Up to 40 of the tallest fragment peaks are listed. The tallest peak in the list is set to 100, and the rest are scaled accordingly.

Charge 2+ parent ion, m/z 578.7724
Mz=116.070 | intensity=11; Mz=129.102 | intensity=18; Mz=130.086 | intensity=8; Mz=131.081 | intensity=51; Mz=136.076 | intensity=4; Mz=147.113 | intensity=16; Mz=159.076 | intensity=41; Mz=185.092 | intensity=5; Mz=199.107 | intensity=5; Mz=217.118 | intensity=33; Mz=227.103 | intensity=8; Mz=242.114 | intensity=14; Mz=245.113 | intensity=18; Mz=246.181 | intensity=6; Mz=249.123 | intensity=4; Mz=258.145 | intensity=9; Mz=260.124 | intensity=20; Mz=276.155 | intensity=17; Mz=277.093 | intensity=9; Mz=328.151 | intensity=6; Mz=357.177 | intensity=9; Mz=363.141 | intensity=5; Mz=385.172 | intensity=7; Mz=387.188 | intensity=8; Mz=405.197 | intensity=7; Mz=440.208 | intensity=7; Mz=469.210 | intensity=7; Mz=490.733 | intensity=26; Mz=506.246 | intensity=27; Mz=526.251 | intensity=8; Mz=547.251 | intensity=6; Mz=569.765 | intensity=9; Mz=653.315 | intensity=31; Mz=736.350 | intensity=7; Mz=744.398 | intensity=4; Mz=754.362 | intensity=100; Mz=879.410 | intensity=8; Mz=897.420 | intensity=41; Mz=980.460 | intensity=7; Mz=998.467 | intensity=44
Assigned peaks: [(147.113, "y(1)"), (276.155, "y(2)"), (405.197, "y(3)"), (506.246, "y(4)"), (653.315, "y(5)"), (754.362, "y(6)"), (897.420, "y(7)"), (998.467, "y(8)"), (159.076, "b(2)"), (260.124, "b(3)"), (129.102, "y(1)-18"), (130.086, "y(1)-17"), (258.145, "y(2)-18"), (387.188, "y(3)-18"), (736.350, "y(6)-18"), (879.410, "y(7)-18"), (440.208, "y(7)-18^2+"), (980.460, "y(8)-18"), (490.733, "y(8)-18^2+"), (526.251, "y(9)-18^2+"), (242.114, "b(3)-18"), (385.172, "b(4)-18"), (131.081, "a(2)"), (569.765, "prec-18^2+"), (217.118, "TE[+14.0157]-28 internal"), (227.103, "TE[+14.0157]-18 internal"), (245.113, "TE[+14.0157] internal"), (249.123, "TF internal")]
Matches:
1) SATE[+14.0157]TFTEEK | 90%
Elemental formula: C49H77N11O21 | Theoretical neutral mass: 1155.5295 Da | Cleavages seen: 8 of 9 | Observed mass: 1155.530 Da | Residues whose order the peaks leave open: S1-A2

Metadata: The specimen is from Prevotella intermedia ATCC 25611 = DSM 20706. Sample details: strain: ATCC 25611. Proteins were digested with trypsin. Instrument of acquisition: Orbitrap Fusion Lumos.